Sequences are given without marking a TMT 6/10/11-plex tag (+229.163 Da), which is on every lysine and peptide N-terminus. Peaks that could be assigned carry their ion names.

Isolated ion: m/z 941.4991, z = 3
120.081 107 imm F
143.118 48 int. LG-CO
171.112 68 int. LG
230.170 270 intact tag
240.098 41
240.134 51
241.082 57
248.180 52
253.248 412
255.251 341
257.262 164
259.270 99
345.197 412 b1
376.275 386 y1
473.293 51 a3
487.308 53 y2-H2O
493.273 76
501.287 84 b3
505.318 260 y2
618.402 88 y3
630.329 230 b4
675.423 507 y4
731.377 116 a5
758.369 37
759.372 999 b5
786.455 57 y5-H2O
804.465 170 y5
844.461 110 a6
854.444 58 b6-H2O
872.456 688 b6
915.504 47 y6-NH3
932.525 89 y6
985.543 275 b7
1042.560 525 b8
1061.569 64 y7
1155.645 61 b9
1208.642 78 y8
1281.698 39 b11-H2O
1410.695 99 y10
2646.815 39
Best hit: N[+0.9840]GVEEILGLGSLSDFEQEGLEK
ID confidence: 99%
Modified residues: deamidation on N1
Elemental formula: C118[13C]8H202N26[15N]2O44
Theoretical neutral mass: 2821.4639 Da
Mass error: +4.1 ppm
Share of listed intensity explained: 82%
Species: Pisum sativum
Precursor neutral mass: 2821.475 Da
Order not shown by the fragments: G2-V3, G10-L12, S13-D14

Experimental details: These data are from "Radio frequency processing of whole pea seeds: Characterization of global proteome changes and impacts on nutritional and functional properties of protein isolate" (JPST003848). Derived from Lathyrus oleraceus subsp. oleraceus. The sample: material: seed protein isolate. Proteins were subjected to digestion with trypsin. The experiment used Q Exactive as its mass spectrometer.